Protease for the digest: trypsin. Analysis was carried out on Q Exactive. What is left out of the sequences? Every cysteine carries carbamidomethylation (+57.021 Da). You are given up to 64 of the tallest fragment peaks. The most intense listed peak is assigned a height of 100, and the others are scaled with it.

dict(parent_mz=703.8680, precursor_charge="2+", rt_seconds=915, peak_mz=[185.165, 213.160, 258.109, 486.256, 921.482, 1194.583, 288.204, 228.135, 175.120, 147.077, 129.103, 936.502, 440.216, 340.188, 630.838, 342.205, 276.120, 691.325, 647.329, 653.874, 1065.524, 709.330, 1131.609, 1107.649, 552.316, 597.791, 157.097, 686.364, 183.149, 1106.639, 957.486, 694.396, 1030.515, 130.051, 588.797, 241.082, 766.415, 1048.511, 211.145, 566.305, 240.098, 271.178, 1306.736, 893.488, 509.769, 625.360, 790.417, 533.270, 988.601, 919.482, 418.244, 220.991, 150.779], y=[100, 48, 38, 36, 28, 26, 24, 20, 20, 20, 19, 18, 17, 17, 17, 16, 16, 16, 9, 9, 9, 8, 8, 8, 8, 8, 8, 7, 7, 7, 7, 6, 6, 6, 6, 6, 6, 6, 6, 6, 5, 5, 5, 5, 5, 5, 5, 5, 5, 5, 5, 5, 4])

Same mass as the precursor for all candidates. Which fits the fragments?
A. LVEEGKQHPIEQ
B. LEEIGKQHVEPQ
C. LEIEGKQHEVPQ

A - LVEEGKQHPIEQ. Ion types: b and y; matched: 16 for A, 3 for B and 3 for C.

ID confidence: confident
Annotated peaks: y1 = 147.077, y2 = 276.120, y4 = 486.256, y8 = 936.502, y9 = 1065.524, y9++ = 533.270, y10 = 1194.583, y10++ = 597.791, y11++ = 647.329, b2 = 213.160, b3 = 342.205, b8 = 921.482, b9++ = 509.769, b10 = 1131.609, b10++ = 566.305, b11++ = 630.838, y1-NH3 = 130.051, y2-H2O = 258.109, y9-NH3 = 1048.511, y10-H2O++ = 588.797, b7-H2O = 766.415, a2 = 185.165, a8 = 893.488, PI-CO internal = 183.149, PI internal = 211.145, PIE internal = 340.188